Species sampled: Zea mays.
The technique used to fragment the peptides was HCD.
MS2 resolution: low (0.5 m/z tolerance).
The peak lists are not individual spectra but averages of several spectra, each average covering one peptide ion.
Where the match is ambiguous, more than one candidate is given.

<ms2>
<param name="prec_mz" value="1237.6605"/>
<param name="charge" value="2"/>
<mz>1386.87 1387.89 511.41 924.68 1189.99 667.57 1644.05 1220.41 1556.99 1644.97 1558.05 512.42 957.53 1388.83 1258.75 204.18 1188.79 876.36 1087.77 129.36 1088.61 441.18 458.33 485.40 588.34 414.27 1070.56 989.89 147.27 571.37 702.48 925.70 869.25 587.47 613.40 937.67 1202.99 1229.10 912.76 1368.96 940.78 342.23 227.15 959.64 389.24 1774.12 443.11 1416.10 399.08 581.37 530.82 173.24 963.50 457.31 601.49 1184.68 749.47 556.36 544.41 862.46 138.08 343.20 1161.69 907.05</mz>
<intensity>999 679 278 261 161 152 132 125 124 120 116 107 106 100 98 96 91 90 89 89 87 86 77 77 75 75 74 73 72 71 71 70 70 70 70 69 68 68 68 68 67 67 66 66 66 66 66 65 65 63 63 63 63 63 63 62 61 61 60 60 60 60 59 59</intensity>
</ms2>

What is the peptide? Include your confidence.
LLDTSATESGLPTTYGSLRPPLGK
Reliability: 99%

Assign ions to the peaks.
- y13, 1386.87
- y5, 511.41
- y9, 924.68
- y6, 667.57
- y16, 1644.05
- y15, 1556.99
- y16 13C, 1644.97
- y15 13C, 1558.05
- b10-18, 957.53
- a13, 1258.75
- y2, 204.18
- y11, 1188.79
- y10, 1087.77
- b11, 1088.61
- y4, 414.27
- y1, 147.27
- b7, 702.48
- y9 13C, 925.70
- y18^2, 937.67
- y13-18, 1368.96
- b3, 342.23
- b2, 227.15
- b6, 601.49

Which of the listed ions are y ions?
y1, y2, y4, y5, y6, y9, y10, y11, y13, y15, y16 and y18.

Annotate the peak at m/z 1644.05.
The peak at m/z 1644.05 is the ion y16, which here means the last 16 residues (SGLPTTYGSLRPPLGK), charge 1+.

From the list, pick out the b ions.
b2, b3, b6, b7 and b11.